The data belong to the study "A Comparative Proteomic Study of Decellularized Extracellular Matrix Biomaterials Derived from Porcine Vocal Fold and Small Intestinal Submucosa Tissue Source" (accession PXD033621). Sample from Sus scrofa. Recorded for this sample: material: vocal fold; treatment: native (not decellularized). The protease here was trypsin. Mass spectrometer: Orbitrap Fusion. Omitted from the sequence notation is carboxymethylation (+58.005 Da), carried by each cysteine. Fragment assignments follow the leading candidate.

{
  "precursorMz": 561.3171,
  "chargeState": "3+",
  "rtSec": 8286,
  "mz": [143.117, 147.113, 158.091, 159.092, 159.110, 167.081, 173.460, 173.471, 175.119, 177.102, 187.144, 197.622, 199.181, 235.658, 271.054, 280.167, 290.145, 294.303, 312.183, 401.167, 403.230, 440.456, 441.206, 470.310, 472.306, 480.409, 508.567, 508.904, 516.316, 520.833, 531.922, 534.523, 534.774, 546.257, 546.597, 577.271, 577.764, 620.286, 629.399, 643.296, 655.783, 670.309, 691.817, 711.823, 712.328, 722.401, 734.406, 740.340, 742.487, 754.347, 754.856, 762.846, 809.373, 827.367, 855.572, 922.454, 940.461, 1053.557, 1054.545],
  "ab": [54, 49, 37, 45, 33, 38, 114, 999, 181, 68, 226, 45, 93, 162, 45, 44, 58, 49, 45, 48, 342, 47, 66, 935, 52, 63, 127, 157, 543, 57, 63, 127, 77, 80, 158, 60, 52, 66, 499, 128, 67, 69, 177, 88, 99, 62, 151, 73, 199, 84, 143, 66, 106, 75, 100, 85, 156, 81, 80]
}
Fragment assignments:
143.117: a(2)
158.091: y(1)-NH3
175.119: y(1)
290.145: y(2)
401.167: b(4)
403.230: y(3)
516.316: y(4)
629.399: y(5)
643.296: b(6)
740.340: b(7)
742.487: y(6)
809.373: b(8)-H2O
827.367: b(8)
855.572: y(7)
922.454: b(9)-H2O
940.461: b(9)
1053.557: b(10)
Top candidate: LGDDLEPSLLLLLDR
Assignment confidence: very strong
Mods: none | Monoisotopic mass: 1680.9298 Da | Precursor mass error: -0.2 ppm | Intensity explained: 34% | Bond coverage: 10 of 14 | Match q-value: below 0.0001 | Residues the ladder does not order: L1-D4, L5-E6